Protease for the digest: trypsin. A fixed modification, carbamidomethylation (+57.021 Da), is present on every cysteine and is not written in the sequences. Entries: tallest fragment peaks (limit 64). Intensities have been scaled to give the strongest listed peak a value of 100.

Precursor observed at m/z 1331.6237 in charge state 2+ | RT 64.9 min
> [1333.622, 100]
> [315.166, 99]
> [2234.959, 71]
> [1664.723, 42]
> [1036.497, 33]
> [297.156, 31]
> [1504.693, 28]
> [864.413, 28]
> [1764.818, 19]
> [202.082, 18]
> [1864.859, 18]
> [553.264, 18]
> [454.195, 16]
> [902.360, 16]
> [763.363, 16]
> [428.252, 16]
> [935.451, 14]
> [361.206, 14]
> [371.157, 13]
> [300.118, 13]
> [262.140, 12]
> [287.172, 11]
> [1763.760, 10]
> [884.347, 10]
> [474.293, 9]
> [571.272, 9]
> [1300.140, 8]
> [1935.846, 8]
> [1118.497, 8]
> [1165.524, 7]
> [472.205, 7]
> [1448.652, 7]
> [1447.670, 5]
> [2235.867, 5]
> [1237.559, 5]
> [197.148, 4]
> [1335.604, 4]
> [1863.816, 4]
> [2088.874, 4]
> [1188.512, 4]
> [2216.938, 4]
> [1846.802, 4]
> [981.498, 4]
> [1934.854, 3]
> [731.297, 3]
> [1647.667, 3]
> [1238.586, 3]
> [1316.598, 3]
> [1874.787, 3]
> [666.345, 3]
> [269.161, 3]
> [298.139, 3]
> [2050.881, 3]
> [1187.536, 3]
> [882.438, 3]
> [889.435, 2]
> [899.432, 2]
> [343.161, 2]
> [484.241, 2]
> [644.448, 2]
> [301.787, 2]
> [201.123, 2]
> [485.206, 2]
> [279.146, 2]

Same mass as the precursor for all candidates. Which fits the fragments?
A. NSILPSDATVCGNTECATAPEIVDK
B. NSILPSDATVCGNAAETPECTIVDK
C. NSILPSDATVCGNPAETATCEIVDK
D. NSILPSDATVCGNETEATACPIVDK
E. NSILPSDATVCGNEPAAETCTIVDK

The answer is C. How many b and y ions match? 16 for A, 17 for B, 21 for C, 16 for D and 17 for E.

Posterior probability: 0.99
Matched peaks:
201.123 int SI
202.082 b2+
262.140 y2+
287.172 a3+
297.156 b3-H2O+
298.139 b3-NH3+
300.118 int PSD
315.166 b3+
361.206 y3+
371.157 int PSDA
428.252 b4+
472.205 int PSDAT
474.293 y4+
571.272 int PSDATV
763.363 y6+
864.413 y7+
899.432 b9+
935.451 y8+
981.498 b10-NH3+
1036.497 y9+
1165.524 y10+
1316.598 y12-NH3+
1333.622 y12+
1447.670 y13+
1504.693 y14+
1647.667 y15-NH3+
1664.723 y15+
1763.760 y16+
1846.802 y17-H2O+
1864.859 y17+
1935.846 y18+
2050.881 y19+
2216.938 y21-H2O+
2234.959 y21+